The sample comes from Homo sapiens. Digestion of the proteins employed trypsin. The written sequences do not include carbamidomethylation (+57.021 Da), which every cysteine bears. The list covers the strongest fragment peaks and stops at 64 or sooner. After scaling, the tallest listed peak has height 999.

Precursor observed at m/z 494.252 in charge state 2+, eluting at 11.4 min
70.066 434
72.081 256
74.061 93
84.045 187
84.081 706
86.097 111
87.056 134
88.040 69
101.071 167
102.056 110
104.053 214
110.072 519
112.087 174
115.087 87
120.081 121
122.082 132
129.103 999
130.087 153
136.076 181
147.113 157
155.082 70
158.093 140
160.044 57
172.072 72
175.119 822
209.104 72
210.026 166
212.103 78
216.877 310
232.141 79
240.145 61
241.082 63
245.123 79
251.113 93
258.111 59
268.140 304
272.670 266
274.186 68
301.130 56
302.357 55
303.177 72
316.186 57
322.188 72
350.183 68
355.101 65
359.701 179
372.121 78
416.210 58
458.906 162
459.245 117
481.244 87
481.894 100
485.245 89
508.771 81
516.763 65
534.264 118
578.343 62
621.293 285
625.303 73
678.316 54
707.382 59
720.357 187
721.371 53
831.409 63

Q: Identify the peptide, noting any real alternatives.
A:
- (pyro)-QRVSGNTSR, confident

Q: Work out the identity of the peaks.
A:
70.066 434 ?
72.081 256 Imm-V
74.061 93 Imm-T
84.045 187 a1
84.081 706 ?
86.097 111 ?
87.056 134 Imm-N
88.040 69 ?
101.071 167 Imm-Q
102.056 110 ?
104.053 214 ?
110.072 519 ?
112.087 174 Imm-R-NH3
115.087 87 ?
120.081 121 ?
122.082 132 ?
129.103 999 ?
130.087 153 ?
136.076 181 ?
147.113 157 ?
155.082 70 ?
158.093 140 y1-NH3
160.044 57 ?
172.072 72 ?
175.119 822 y1
209.104 72 ?
210.026 166 ?
212.103 78 ?
216.877 310 ?
232.141 79 ?
240.145 61 a2
241.082 63 ?
245.123 79 y2-NH3
251.113 93 b2-NH3
258.111 59 ?
268.140 304 b2
272.670 266 ?
274.186 68 ?
301.130 56 ?
302.357 55 ?
303.177 72 ?
316.186 57 ?
322.188 72 ?
350.183 68 b3-NH3
355.101 65 ?
359.701 179 ?
372.121 78 ?
416.210 58 ?
458.906 162 ?
459.245 117 ?
481.244 87 ?
481.894 100 ?
485.245 89 precursor-H2O^2
508.771 81 ?
516.763 65 ?
534.264 118 y5
578.343 62 ?
621.293 285 y6
625.303 73 b6
678.316 54 ?
707.382 59 ?
720.357 187 y7
721.371 53 ?
831.409 63 ?

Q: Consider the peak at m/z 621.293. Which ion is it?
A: The ion at m/z 621.293 is y6, corresponding to the last 6 residues (SGNTSR), charge 1+.

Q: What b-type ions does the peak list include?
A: b2 and b6.

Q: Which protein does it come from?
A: Heterogeneous nuclear ribonucleoproteins C1/C2 (HNRNPC, P07910), residues 159 to 167.